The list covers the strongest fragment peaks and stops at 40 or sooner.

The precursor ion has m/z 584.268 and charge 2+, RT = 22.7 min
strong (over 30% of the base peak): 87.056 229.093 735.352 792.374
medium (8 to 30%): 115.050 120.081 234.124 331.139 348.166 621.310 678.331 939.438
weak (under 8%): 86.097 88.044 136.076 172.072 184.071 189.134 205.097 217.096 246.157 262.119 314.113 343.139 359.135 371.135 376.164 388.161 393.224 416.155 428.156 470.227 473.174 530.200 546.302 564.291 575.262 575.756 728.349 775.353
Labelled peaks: a(2) at 87.056, b(2) at 115.050, imm(F) at 120.081, int(GN) at 172.072, y(1) at 189.134, int(FG) at 205.097, b(3) at 229.093, int(NF-CO) at 234.124, y(2) at 246.157, int(NF) at 262.119, a(4) at 348.166, b(4)-NH3 at 359.135, b(4) at 376.164, y(3) at 393.224, b(5)-NH3 at 416.155, y(10)²⁺ at 470.227, b(6)-NH3 at 473.174, b(7)-NH3 at 530.200, y(5) at 564.291, prec-H2O²⁺ at 575.262, prec-NH3²⁺ at 575.756, y(6) at 621.310, y(7) at 678.331, y(8) at 735.352, y(9)-NH3 at 775.353, y(9) at 792.374, y(10) at 939.438
Proposed peptides:
1. GGNFGGGGGNFGR(me) [0.99]
Chemical formula: C49H70N18O16
Bond coverage: 10 of 12
Species: Homo sapiens
Residues whose order the peaks leave open: G9-N10

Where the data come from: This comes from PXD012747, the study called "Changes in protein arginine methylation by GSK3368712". The sample was obtained from Homo sapiens. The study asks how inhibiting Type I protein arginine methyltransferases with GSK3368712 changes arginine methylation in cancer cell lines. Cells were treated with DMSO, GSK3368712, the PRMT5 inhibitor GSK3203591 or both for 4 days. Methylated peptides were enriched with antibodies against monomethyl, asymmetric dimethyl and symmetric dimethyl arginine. Urea lysis, reduction, alkylation, trypsin digestion, C18 desalting; immunoaffinity enrichment (MethylScan) with mono-methyl, asymmetric and symmetric dimethyl arginine motif antibodies; STAGE tip cleanup, secondary trypsin digest; label-free LC-MS/MS on Orbitrap Fusion Lumos. Peptides were produced with trypsin as the protease. Ion dissociation was performed by HCD.